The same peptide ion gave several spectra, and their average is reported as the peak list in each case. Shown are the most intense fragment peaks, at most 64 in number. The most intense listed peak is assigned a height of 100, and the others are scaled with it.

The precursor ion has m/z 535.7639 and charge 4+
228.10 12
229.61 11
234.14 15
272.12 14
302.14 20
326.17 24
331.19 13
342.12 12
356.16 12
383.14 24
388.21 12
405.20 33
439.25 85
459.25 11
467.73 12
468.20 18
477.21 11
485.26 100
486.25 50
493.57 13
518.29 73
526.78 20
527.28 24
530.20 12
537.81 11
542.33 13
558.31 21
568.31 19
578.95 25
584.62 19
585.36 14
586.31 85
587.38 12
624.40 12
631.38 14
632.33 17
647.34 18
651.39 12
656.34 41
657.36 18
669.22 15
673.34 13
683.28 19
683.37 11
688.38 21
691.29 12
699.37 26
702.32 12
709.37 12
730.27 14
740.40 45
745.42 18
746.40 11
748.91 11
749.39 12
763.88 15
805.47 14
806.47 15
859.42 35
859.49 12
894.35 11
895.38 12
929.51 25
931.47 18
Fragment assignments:
mz,ion
405.20,y3
518.29,y4
631.38,y5
688.38,y6
929.51,y9
656.34,y13++
584.62,y17+++
647.34,y19+++
302.14,b3
730.27,b7
468.20,b5-H2O
859.42,b18-H2O++
272.12,internal DVG
342.12,internal PED
383.14,internal GGMH
Candidate: AETSPEDVGGMHAAVGILTER
Certainty: near certain
Modified residues: none
Monoisotopic mass: 2139.0266 Da
Matched intensity: 27%
Cleavages seen: 10 of 20
Source protein: Pyruvate, phosphate dikinase 1, chloroplastic (PPDK1, P11155)

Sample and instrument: The sample was prepared from Zea mays. Fragmented using CID.